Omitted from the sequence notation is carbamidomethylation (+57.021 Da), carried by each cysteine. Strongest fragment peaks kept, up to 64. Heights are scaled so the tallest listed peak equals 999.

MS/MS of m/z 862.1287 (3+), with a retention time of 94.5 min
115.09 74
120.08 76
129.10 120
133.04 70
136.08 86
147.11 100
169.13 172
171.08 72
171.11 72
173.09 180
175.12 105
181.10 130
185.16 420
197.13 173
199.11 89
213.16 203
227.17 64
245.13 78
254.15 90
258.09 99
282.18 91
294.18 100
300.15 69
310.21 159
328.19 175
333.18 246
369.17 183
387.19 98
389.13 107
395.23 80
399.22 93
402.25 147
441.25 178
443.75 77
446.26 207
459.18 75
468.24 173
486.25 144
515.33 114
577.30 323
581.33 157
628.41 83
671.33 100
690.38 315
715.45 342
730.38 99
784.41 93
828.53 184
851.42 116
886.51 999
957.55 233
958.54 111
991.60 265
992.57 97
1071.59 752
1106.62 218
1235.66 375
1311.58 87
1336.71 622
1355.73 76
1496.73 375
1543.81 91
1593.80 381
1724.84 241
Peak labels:
* 147.11 = y1 +K
* 333.18 = y3 +GE
* 446.26 = y4 +I
* 577.30 = y5 +M
* 690.38 = y6 +I
* 395.23 = y7^2 +V
* 886.51 = y8 +P
* 443.75 = y8^2
* 957.55 = y9 +A
* 1071.59 = y10 +N
* 1355.73 = y13 +GNI
* 1543.81 = y15 +TS
* 213.16 = b2 +VI
* 328.19 = b3 +D
* 399.22 = b4 +A
* 486.25 = b5 +S
* 730.38 = b7 +IM
* 129.10 = y1-18
* 468.24 = b5-18
* 581.33 = b6-18
* 185.16 = a2
* 169.13 = PV-28 internal
* 171.11 = IG internal
* 181.10 = PT-18 internal
* 197.13 = PV internal
* 199.11 = PT internal
* 245.13 = IM internal
* 300.15 = IDA internal
* 310.21 = PVI internal
* 387.19 = IDAS internal
Putative peptide: VIDASIMPTITSGNINAPVIMIGEK - 99%
PTMs: none; Formula: C113H194N28O36S2; Calculated mass: 2583.3652 Da; Mass error: -0.4 ppm; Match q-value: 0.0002; Protein: Glucose dehydrogenase [FAD, quinone] (LOC552457, A0A7M7GSU0); Protein positions: 584-608; Order not shown by the fragments: V1-I2, I6-M7, P8-I10, T11-S12, G13-I15, G23-E24

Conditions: Organism of origin: Apis mellifera. Digestion was done with trypsin. For these measurements the instrument was Q Exactive.